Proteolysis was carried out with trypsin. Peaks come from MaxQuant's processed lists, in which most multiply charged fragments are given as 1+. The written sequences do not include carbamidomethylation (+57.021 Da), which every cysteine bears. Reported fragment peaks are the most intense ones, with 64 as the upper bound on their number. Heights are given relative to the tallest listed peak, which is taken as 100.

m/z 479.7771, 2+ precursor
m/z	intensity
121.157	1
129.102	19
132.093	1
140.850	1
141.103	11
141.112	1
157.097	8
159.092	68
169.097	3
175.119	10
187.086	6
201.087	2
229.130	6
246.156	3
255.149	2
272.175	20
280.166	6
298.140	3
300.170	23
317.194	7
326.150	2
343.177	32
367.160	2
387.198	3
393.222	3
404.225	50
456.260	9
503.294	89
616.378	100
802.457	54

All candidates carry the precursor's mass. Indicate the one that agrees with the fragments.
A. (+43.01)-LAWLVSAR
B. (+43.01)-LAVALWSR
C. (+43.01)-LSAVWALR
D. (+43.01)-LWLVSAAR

D fits best.

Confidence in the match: probable
Fragment assignments: 129.102: a1, 157.097: b1, 159.092: imm W, 175.119: y1, 229.130: y2-NH3, 246.156: y2, 300.170: y3-NH3, 317.194: y3, 343.177: b2, 387.198: y4-NH3, 393.222: y7-NH3^2, 404.225: y4, 456.260: b3, 503.294: y5, 616.378: y6, 802.457: y7